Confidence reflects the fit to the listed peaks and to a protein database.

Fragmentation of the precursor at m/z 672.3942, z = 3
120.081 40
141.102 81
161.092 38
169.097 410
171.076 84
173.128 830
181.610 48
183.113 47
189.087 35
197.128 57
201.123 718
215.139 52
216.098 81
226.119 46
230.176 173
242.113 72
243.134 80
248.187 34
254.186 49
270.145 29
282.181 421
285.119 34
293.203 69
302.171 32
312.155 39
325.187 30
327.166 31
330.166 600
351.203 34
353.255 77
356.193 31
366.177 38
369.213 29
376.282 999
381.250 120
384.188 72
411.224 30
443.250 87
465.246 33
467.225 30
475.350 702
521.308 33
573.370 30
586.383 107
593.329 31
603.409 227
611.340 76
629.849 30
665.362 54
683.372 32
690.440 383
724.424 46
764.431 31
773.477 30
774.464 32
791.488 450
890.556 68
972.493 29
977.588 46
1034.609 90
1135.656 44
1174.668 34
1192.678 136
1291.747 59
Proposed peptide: SLELPAIVGTGSVTSQVK(+229.16)
Probability correct: 0.99
Also possible: n/a
PTMs: a TMT 6/10/11-plex tag on K18 | Formula: C86[13C]4H156N21[15N]O29 | Calculated mass: 2014.1513 Da | Cleavages seen: 15 of 17 | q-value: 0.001 | Protein match: Phosphoenolpyruvate-protein phosphotransferase (ptsI, P08839) | Measured neutral mass: 2014.161 Da | Residues whose order the peaks leave open: S1-L2, P5-A6
Ions assigned: 376.282 [y1], 475.350 [y2], 603.409 [y3], 690.440 [y4], 791.488 [y5], 890.556 [y6], 977.588 [y7], 1034.609 [y8], 1135.656 [y9], 1192.678 [y10], 1291.747 [y11], 201.123 [b2], 330.166 [b3], 443.250 [b4], 611.340 [b6], 724.424 [b7], 586.383 [y3-NH3], 773.477 [y5-H2O], 774.464 [y5-NH3], 1174.668 [y10-H2O], 183.113 [b2-H2O], 312.155 [b3-H2O], 593.329 [b6-H2O], 173.128 [a2], 302.171 [a3], 141.102 [int PA-CO], 161.092 [int TS-CO], 169.097 [int PA], 171.076 [int TS-H2O], 189.087 [int TS], 215.139 [int LE-CO], 216.098 [int SQ], 243.134 [int LE], 282.181 [int LPA], 381.250 [int PAIV], 411.224 [int ELPA]

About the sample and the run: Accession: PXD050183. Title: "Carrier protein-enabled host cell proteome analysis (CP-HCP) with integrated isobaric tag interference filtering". Organism(s): Escherichia coli. Conditions of this sample: strain: DH5-alpha; material: cell lysate digest; medium: LB broth. Proteins were digested with trypsin. Instrument used: Orbitrap Fusion. Fragmentation used: HCD.